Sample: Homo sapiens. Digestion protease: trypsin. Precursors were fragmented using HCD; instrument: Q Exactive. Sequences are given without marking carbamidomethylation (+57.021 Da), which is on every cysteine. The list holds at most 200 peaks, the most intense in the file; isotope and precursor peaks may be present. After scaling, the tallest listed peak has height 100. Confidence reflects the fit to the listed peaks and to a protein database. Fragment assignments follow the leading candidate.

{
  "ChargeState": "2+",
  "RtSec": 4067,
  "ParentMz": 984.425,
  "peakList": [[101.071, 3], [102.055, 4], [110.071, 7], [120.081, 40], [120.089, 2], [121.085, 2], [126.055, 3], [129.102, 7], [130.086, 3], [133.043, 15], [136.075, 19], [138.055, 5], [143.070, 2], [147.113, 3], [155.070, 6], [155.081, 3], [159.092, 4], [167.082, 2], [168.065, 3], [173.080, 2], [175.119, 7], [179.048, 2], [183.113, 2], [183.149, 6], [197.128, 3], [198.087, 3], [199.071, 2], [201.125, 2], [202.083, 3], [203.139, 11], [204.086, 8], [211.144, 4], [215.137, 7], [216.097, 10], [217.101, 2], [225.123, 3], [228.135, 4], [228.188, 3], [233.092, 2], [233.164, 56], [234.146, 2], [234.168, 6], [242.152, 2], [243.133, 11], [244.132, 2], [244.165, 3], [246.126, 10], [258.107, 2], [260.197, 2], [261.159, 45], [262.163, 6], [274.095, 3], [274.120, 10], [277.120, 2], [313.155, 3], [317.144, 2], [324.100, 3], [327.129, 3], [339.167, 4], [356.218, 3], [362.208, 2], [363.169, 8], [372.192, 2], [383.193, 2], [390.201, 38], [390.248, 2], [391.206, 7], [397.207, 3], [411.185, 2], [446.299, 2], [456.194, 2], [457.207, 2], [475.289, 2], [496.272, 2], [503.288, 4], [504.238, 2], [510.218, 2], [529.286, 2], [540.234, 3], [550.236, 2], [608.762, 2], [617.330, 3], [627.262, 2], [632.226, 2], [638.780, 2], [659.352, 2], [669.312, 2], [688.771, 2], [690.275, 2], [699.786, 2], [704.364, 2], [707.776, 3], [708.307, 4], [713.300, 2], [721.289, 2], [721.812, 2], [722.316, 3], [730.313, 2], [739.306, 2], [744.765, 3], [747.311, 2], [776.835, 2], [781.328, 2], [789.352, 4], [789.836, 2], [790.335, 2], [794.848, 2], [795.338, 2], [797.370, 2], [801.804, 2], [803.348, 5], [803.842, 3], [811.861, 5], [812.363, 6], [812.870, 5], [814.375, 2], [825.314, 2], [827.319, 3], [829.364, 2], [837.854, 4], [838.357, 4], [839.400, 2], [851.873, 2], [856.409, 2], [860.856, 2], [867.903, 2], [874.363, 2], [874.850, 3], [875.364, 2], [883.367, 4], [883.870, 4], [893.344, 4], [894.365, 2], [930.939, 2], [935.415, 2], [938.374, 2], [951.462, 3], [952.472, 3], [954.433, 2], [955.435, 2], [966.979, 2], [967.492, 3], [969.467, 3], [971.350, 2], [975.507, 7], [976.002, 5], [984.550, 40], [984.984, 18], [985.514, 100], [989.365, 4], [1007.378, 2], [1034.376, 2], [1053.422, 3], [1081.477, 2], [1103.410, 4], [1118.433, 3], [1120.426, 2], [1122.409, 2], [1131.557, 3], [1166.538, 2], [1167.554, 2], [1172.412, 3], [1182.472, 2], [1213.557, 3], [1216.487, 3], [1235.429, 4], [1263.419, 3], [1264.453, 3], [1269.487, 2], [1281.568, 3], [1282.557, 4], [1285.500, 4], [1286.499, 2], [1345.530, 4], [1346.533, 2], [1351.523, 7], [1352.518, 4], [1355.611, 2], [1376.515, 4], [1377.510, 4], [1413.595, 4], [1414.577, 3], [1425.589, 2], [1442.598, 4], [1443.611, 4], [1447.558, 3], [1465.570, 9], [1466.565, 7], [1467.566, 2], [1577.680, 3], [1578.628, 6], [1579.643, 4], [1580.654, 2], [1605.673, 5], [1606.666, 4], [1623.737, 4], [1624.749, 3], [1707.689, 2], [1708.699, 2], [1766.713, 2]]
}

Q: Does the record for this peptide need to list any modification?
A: No, nothing to report.

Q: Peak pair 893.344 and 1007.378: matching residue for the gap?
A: Gap of 114.034 observed, consistent with residue mass 114.043 for asparagine (N).

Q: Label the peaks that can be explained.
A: 203.139 is y(2) +LA; 363.169 is y(3) +C; 893.344 is y(7); 1007.378 is y(8) +N; 1351.523 is y(11) +SEQ; 1465.570 is y(12) +N; 1578.628 is y(13) +L; 789.836 is y(13)++; 1707.689 is y(14) +E; 261.159 is b(2) +FL; 390.201 is b(3) +E; 503.288 is b(4) +L; 617.330 is b(5) +N; 704.364 is b(6) +S; 1442.598 is b(12); 721.812 is b(12)++; 1605.673 is b(13) +Y; 803.348 is b(13)++; 883.367 is b(14)++ +C; 989.365 is y(8)-H2O; 1118.433 is y(9)-NH3; 1447.558 is y(12)-H2O; 781.328 is y(13)-NH3++; 372.192 is b(3)-H2O; 1425.589 is b(12)-NH3; 713.300 is b(12)-NH3++; 874.363 is b(14)-H2O++; 874.850 is b(14)-NH3++; 233.164 is a(2); 362.208 is a(3); 475.289 is a(4); 1577.680 is a(13); 202.083 is int(NS); 215.137 is int(LE-CO); 225.123 is int(LE-H2O); 228.135 is int(LN); 243.133 is int(LE); 246.126 is int(CL-CO); 258.107 is int(EQ); 274.120 is int(CL); 324.100 is int(YC); 356.218 is int(LEL); 101.071 is Q immonium; 102.055 is E immonium; 110.071 is H immonium; 120.081 is F immonium; 133.043 is C(cam) immonium; 136.075 is Y immonium; 121.085 is F immonium isotope; 234.168 is a(2) isotope; 262.163 is b(2) isotope; 391.206 is b(3) isotope; 722.316 is b(12)++ isotope; 790.335 is y(13)++ isotope; 883.870 is b(14)++ isotope; 1352.518 is y(11) isotope; 1443.611 is b(12) isotope; 1466.565 is y(12) isotope; 1467.566 is y(12) 2nd isotope; 1579.643 is y(13) isotope; 1580.654 is y(13) 2nd isotope; 1606.666 is b(13) isotope; 1708.699 is y(14) isotope

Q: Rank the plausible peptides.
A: {"FLELNSEQNHDDYCLA": 0.99}

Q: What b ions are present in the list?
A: b2, b3, b4, b5, b6, b12, b13 and b14.

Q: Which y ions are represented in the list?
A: y2, y3, y7, y8, y11, y12, y13 and y14.